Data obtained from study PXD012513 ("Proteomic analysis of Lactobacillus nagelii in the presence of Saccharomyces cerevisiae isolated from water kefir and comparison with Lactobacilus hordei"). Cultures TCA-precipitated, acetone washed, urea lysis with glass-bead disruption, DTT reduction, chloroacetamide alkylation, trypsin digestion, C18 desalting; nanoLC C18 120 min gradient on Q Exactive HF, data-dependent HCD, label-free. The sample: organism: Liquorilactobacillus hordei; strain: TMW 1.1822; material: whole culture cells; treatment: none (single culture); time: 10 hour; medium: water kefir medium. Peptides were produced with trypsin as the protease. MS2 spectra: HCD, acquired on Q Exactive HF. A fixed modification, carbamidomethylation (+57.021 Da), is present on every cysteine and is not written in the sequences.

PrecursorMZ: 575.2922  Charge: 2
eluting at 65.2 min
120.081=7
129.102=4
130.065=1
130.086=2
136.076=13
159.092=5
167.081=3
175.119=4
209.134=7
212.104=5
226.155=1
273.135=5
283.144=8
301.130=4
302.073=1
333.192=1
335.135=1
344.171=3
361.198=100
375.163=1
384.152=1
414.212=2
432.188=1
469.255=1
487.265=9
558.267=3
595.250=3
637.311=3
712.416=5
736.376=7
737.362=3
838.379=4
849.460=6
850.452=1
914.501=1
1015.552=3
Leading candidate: NWIVANNYR
Confidence: 0.99
Next best: none in contention
Modifications: none; Share of listed intensity explained: 21%; Bond coverage: 4 of 8; Precursor neutral mass: 1148.570 Da
Explained peaks: 136.076 [Y immonium], 159.092 [W immonium], 175.119 [y1], 273.135 [a2], 301.130 [b2], 414.212 [b3], 637.311 [y5], 736.376 [y6], 849.460 [y7]